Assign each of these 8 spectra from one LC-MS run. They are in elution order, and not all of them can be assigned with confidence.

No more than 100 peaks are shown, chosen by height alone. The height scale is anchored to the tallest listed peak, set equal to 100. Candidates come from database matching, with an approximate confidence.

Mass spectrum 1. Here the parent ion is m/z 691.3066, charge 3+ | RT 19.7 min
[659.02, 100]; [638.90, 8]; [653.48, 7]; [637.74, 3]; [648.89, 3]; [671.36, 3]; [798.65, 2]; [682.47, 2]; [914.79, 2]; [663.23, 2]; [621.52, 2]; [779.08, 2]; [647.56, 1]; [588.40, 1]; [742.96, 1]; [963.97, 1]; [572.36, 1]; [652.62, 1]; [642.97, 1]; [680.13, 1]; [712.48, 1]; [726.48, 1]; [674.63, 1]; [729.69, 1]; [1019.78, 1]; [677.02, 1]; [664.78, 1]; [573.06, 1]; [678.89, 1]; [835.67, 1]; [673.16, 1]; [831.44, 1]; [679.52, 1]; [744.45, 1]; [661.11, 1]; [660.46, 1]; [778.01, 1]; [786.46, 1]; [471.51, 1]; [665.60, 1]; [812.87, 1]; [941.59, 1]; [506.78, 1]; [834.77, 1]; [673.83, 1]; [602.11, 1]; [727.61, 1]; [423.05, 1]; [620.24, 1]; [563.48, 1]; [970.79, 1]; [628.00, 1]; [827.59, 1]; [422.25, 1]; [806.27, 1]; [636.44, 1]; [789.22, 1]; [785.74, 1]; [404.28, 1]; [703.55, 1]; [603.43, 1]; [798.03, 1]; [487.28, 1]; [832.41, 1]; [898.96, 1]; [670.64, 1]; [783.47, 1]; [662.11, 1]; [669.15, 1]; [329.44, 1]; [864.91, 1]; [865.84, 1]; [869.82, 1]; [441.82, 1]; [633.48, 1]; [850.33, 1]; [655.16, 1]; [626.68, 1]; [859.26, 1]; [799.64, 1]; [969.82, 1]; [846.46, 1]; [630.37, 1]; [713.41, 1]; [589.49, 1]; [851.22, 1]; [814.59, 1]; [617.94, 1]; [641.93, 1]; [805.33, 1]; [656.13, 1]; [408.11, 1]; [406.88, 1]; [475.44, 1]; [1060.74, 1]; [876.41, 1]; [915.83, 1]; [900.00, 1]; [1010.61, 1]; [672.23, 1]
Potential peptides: {"SRSSS[Phospho]RAEANDQDAIQEK": "less likely", "SRS[Phospho]SSRAEANDQDAIQEK": "less likely", "SRSS[Phospho]SRAEANDQDAIQEK": "less likely", "S[Phospho]RSSSRAEANDQDAIQEK": "less likely"}
Localization is not certain.
Assigned peaks (best match):
* 659.02 = p-H3PO4 3+

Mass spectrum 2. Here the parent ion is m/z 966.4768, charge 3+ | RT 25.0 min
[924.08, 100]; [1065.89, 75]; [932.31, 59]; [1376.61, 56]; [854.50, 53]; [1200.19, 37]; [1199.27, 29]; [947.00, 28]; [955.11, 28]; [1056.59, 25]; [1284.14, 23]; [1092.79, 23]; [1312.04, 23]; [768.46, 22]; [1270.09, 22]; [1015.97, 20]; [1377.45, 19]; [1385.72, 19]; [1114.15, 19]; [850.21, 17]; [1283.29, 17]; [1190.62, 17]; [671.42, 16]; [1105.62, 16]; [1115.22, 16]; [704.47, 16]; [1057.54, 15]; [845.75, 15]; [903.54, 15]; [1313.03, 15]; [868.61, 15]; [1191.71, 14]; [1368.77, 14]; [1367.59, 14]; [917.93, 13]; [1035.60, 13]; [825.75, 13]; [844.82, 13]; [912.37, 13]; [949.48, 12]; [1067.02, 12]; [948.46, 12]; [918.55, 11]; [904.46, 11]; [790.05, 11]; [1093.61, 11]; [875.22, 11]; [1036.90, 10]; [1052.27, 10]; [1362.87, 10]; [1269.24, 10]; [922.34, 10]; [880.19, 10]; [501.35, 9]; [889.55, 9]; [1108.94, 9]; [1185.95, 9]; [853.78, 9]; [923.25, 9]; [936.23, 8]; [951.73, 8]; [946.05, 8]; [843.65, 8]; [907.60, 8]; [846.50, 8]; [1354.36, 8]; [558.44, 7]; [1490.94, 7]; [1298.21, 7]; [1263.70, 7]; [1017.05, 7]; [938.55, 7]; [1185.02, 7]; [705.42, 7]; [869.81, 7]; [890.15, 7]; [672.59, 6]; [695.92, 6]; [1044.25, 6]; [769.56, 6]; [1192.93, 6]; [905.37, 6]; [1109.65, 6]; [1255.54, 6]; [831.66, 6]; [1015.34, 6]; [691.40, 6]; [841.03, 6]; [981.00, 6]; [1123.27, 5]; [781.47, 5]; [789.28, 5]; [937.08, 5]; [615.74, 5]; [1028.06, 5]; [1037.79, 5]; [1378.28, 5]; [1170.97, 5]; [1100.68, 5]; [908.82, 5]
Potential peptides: {"EGGKGPRGETGPAGRP[Oxidation]GEVGPP[Oxidation]GPP[Oxidation]GPAGEK": "about even", "EGGKGPRGETGPAGRP[Oxidation]GEVGP[Oxidation]PGPP[Oxidation]GPAGEK": "less likely"}
Localization is not certain.
Assigned peaks (best match):
* 501.35 = y5
* 558.44 = y6
* 671.42 = y7
* 672.59 = y7 M+1
* 704.47 = b15 2+
* 768.46 = y8
* 769.56 = y8 M+1
* 868.61 = b9
* 903.54 = b19 2+
* 932.31 = b20 2+
* 938.55 = y10
* 1015.97 = y22 2+
* 1035.60 = y11
* 1065.89 = b23 2+
* 1092.79 = y12
* 1093.61 = y12 M+1
* 1108.94 = y24 2+
* 1114.15 = b24 2+
* 1199.27 = b26 2+
* 1263.70 = y27 2+
* 1283.29 = b28 2+
* 1312.04 = b29 2+
* 1376.61 = b30 2+
* 1490.94 = y16

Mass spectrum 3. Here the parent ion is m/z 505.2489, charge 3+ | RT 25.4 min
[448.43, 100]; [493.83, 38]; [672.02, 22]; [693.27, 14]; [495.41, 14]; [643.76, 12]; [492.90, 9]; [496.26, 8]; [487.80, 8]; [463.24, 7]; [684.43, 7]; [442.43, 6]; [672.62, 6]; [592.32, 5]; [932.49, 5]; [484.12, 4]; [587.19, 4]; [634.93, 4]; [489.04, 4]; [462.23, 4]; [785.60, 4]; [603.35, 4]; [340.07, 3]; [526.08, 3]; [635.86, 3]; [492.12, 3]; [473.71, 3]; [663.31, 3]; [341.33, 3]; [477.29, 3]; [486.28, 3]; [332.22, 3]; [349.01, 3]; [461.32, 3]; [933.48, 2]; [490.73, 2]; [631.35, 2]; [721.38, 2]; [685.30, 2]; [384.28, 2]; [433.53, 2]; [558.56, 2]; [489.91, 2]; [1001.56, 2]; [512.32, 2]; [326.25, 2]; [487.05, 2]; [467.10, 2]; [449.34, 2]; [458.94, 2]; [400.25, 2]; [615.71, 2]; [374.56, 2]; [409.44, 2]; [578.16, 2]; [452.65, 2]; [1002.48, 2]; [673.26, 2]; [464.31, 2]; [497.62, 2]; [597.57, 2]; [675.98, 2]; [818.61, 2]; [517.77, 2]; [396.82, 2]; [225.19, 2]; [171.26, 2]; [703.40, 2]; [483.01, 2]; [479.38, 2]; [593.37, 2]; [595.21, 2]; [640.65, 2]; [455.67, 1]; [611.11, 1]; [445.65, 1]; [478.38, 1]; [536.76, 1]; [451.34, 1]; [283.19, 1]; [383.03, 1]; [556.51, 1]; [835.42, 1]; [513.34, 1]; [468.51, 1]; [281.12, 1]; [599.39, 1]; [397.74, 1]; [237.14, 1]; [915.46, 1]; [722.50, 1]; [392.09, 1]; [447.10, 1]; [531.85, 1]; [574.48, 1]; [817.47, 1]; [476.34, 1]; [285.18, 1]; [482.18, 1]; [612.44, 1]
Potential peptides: {"KVLGN[Ammonia-loss]PSNEEMNAK": "more likely than not", "KVLGNPSN[Ammonia-loss]EEMNAK": "less likely"}
Localization is not certain.
Assigned peaks (best match):
* 332.22 = y3
* 341.33 = b3
* 463.24 = y4
* 464.31 = y4 M+1
* 477.29 = b5-H2O
* 495.41 = b5
* 643.76 = y12 2+
* 693.27 = y13 2+
* 721.38 = y6
* 722.50 = y6 M+1

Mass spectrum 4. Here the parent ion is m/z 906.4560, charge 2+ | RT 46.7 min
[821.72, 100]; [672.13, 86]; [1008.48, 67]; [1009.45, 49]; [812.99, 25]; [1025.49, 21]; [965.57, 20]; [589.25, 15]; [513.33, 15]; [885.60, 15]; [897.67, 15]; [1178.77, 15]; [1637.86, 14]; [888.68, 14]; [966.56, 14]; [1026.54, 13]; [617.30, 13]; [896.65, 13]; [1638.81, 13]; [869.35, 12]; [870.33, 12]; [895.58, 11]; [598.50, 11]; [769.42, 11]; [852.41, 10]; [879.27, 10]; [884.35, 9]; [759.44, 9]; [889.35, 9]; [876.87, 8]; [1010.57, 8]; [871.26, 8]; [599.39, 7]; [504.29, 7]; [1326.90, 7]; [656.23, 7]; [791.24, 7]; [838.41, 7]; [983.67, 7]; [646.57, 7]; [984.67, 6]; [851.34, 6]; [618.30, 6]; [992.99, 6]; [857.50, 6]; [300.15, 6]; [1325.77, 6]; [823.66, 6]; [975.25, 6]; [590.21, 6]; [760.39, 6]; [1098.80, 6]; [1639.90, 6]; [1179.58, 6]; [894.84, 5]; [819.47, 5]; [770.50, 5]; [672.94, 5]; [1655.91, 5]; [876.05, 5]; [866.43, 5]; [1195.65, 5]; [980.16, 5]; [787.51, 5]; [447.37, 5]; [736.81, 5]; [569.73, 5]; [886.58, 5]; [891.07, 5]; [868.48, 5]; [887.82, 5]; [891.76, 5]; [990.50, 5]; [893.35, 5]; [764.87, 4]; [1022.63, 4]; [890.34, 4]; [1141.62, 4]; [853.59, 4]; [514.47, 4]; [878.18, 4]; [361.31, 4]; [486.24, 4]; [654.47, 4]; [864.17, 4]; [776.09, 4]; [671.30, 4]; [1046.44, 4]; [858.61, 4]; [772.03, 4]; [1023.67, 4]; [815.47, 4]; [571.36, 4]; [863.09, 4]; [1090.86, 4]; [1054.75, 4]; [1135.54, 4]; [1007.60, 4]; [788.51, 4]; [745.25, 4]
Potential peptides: {"GLP[Oxidation]GEFGLP[Oxidation]GP[Oxidation]AGPRGER": "more likely than not"}
Assigned peaks:
* 361.31 = y3
* 513.33 = y10 2+
* 589.25 = a6
* 598.50 = y12 2+
* 617.30 = b6
* 618.30 = b6 M+1
* 656.23 = b7-H2O
* 671.30 = y6
* 672.13 = y13 2+
* 759.44 = a8
* 769.42 = b8-H2O
* 770.50 = b8-H2O M+1
* 787.51 = b8
* 821.72 = y16 2+
* 838.41 = y8-NH3
* 895.58 = y9-NH3
* 897.67 = p-H2O 2+
* 1007.60 = y10-H2O
* 1008.48 = y10-NH3
* 1009.45 = y10-NH3 M+1
* 1025.49 = y10
* 1026.54 = y10 M+1
* 1141.62 = b12
* 1195.65 = y12
* 1637.86 = b17
* 1638.81 = b17 M+1

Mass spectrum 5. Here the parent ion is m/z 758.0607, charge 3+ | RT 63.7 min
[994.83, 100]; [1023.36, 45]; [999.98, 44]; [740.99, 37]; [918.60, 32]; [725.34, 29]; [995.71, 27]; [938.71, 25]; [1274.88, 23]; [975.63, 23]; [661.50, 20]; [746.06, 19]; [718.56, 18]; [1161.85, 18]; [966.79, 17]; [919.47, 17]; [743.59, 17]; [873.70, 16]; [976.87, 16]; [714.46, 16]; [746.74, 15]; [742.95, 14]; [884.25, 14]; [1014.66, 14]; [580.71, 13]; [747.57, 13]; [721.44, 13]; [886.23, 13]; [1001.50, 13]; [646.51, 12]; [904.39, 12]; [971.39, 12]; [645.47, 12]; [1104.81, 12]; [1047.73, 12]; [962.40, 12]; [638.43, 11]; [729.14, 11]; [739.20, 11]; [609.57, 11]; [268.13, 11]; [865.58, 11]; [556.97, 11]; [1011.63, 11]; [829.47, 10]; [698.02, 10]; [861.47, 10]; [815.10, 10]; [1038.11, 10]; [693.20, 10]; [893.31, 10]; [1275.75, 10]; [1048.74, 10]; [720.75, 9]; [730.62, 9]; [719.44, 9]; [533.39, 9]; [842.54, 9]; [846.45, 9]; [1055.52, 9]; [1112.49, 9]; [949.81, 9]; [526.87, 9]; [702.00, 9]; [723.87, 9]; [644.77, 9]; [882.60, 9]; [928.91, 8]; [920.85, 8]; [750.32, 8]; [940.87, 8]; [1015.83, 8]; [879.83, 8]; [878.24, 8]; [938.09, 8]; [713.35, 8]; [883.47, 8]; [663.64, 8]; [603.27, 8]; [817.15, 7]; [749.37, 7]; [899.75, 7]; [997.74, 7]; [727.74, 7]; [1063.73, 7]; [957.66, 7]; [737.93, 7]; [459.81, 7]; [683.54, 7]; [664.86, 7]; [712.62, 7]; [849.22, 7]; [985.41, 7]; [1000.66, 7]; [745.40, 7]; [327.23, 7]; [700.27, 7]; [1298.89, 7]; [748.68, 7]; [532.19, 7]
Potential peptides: {"VK[Carbamidomethyl]LEQQVDDLEGSLEQEKK": "about even", "[Carbamidomethyl]-VKLEQQVDDLEGSLEQEKK": "less likely", "VKLE[Carbamidomethyl]QQVDDLEGSLEQEKK": "less likely"}
Localization is not certain.
Assigned peaks (best match):
* 268.13 = b2-NH3
* 459.81 = y8 2+
* 532.19 = y4
* 556.97 = b9 2+
* 580.71 = y10 2+
* 638.43 = y11 2+ or b5-NH3
* 661.50 = y5
* 740.99 = b13-H2O 2+
* 745.40 = y13 2+
* 861.47 = y7
* 873.70 = y15 2+
* 882.60 = b7
* 918.60 = y8
* 919.47 = y8 M+1
* 938.09 = y16 2+
* 994.83 = y17 2+
* 999.98 = b17 2+
* 1047.73 = y9
* 1048.74 = y9 M+1
* 1063.73 = b18 2+
* 1112.49 = b9

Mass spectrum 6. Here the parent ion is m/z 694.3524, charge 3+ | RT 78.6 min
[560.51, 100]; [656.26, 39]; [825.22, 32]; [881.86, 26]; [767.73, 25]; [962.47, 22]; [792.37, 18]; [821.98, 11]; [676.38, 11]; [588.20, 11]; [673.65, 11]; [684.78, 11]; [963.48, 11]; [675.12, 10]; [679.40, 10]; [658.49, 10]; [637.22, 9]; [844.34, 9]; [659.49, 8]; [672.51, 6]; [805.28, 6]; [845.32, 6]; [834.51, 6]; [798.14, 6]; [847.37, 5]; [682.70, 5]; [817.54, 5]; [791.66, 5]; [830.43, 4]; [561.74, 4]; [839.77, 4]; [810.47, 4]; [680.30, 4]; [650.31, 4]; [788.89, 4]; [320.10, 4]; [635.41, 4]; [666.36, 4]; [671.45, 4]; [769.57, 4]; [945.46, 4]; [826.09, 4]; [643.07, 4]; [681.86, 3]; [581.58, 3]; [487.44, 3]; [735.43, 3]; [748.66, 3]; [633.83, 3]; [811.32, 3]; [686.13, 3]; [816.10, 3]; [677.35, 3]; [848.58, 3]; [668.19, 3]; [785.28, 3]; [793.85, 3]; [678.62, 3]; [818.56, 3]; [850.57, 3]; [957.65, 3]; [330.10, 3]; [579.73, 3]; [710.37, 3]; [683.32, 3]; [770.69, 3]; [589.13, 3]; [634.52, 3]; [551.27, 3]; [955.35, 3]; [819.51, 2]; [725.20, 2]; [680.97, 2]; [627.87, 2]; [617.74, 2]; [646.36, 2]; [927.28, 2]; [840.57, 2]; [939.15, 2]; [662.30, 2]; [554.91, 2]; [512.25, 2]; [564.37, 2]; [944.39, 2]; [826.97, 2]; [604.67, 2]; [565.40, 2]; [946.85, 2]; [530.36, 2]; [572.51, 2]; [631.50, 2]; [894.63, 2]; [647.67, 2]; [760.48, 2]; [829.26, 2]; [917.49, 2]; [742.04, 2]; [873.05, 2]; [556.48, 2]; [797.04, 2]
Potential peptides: {"DGFIDK[Carbamidomethyl]NDLRDTFAALGR": "about even", "DGFIDKND[Carbamidomethyl]LRDTFAALGR": "less likely"}
Localization is not certain.
Assigned peaks (best match):
* 320.10 = b3
* 560.51 = y10 2+
* 588.20 = y15 3+
* 637.22 = y16 3+
* 656.26 = y17 3+
* 673.65 = b11 2+
* 675.12 = y12 2+
* 735.43 = y7
* 767.73 = y13 2+
* 825.22 = y14 2+
* 847.37 = b7
* 881.86 = y15 2+
* 962.47 = b8
* 963.48 = b8 M+1

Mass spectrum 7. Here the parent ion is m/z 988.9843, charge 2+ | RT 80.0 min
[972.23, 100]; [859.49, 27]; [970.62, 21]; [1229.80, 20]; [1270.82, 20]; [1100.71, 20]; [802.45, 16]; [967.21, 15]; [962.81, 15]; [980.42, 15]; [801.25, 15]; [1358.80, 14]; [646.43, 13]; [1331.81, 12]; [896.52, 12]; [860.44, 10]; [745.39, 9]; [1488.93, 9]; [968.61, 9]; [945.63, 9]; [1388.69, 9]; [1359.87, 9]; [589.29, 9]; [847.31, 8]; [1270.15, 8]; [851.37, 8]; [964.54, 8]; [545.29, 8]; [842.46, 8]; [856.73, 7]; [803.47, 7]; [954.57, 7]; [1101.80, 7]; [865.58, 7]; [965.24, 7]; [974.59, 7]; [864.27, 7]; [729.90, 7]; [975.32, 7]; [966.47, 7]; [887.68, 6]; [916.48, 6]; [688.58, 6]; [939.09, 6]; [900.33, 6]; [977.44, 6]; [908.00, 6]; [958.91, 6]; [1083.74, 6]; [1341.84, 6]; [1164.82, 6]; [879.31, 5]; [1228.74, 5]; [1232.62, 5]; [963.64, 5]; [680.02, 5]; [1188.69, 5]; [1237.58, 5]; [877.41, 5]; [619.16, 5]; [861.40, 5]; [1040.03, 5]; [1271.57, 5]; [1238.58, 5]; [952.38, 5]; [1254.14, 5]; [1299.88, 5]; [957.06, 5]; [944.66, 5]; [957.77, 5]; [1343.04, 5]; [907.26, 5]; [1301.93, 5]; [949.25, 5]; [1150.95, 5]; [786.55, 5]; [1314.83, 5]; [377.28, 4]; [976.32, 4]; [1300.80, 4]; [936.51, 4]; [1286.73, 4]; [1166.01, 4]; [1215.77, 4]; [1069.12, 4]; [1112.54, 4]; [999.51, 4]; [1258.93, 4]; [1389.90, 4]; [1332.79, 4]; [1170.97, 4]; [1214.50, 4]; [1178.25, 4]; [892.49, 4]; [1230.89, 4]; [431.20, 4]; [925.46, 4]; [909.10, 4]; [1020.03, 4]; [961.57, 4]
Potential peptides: unidentified

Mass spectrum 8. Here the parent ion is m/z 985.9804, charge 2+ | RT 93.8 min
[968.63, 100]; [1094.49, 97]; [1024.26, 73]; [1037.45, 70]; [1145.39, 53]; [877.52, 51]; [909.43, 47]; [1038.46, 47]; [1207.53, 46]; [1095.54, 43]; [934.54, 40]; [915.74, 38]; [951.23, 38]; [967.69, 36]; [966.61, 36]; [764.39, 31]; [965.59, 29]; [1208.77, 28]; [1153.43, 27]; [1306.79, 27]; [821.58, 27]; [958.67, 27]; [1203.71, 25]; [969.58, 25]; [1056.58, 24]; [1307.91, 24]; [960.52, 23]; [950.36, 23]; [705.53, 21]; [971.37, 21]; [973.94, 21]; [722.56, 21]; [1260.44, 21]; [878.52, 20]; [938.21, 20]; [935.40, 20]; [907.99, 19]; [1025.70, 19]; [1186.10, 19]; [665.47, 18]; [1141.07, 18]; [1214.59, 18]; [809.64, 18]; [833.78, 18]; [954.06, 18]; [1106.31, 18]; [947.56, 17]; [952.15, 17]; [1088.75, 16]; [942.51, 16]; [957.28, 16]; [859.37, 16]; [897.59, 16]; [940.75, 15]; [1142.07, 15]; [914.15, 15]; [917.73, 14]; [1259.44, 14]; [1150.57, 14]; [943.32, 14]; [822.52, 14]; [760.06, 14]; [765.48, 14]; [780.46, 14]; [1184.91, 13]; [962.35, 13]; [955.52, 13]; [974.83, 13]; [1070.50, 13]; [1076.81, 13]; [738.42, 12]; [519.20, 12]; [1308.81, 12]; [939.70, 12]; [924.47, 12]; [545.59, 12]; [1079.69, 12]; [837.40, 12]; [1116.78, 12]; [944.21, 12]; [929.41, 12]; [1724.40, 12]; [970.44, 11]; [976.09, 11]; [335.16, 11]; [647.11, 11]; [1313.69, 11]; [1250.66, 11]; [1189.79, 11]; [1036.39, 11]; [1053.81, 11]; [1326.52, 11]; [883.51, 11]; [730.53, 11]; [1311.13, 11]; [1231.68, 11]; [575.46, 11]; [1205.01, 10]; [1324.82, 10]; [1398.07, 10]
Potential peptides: {"AAFDIFVLGAED[Carbamidomethyl]GC[Carbamidomethyl]ISTK": "less likely", "AAFDIFVLGAEDGC[Carbamidomethyl]ISTK[Carbamidomethyl]": "less likely", "AAFDIFVLGAE[Carbamidomethyl]DGC[Carbamidomethyl]ISTK": "less likely"}
Localization is not certain.
Assigned peaks (best match):
* 335.16 = y3
* 665.47 = y6 or b6
* 764.39 = b7
* 765.48 = b7 M+1
* 837.40 = y7
* 877.52 = b8
* 878.52 = b8 M+1
* 934.54 = b9
* 935.40 = b9 M+1
* 966.61 = y8
* 1037.45 = y9
* 1038.46 = y9 M+1
* 1094.49 = y10
* 1095.54 = y10 M+1
* 1207.53 = y11
* 1306.79 = y12 or b12

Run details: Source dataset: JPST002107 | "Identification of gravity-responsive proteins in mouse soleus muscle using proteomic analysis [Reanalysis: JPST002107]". In terms of species, the sample is from Mus musculus. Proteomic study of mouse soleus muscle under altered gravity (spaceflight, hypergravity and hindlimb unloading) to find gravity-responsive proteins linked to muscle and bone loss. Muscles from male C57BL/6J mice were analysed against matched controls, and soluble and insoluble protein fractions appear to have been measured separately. Recorded for this sample: strain: C57BL/6J; material: soleus muscle; treatment: hypergravity. Proteolysis was carried out with trypsin. Measured on LTQ Orbitrap Elite. Fragment tolerance: 0.5 m/z.